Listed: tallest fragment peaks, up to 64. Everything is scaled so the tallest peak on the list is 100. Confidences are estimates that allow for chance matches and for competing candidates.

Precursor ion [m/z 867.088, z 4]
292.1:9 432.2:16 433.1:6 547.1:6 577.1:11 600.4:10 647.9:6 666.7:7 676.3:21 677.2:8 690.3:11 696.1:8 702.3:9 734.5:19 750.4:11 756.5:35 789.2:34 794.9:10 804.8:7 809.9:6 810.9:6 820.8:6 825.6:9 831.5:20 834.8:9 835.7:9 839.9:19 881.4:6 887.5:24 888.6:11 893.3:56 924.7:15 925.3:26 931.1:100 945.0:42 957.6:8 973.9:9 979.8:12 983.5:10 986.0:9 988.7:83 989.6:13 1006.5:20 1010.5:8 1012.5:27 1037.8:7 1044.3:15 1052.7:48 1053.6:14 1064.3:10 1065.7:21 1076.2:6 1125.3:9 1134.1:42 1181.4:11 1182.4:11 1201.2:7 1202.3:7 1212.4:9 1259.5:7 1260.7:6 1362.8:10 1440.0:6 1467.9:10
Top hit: C[Pyro-carbamidomethyl]QC[Carbamidomethyl]DELC[Carbamidomethyl]SYYQSC[Carbamidomethyl]C[Carbamidomethyl]TDYTAEC[Carbamidomethyl]KPQVTR, probability 70%; else anything else, probability 30%
Peak identities: y(5) 600.4, y(12) 1467.9, y(12)²⁺ 734.5, y(14)³⁺ +C[Carbamidomethyl]T 577.1, y(15)²⁺ +C[Carbamidomethyl] 945.0, y(16)²⁺ +S 988.7, y(17)²⁺ +Q 1052.7, y(17)³⁺ 702.3, y(18)²⁺ +Y 1134.1, y(18)³⁺ 756.5, y(20)²⁺ +SY 1259.5, y(20)³⁺ 839.9, y(21)³⁺ +C[Carbamidomethyl] 893.3, y(22)³⁺ +L 931.1, y(23)³⁺ +E 973.9, y(24)³⁺ +D 1012.5, y(25)³⁺ +C[Carbamidomethyl] 1065.7, b(3) +C[Pyro-carbamidomethyl]QC[Carbamidomethyl] 432.2, b(4) +D 547.1, b(5) +E 676.3, b(6) +L 789.2, b(9)-H2O 1181.4, b(9)-NH3 1182.4, b(3) 13C 433.1, b(5) 13C 677.2

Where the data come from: The sample comes from Homo sapiens. Conditions of this sample: material: blood plasma, immunodepleted of 14 abundant proteins. Protein cleavage by trypsin. How were the spectra acquired? On LTQ Orbitrap Elite, using CID. MS2 resolution: low (0.5 m/z tolerance).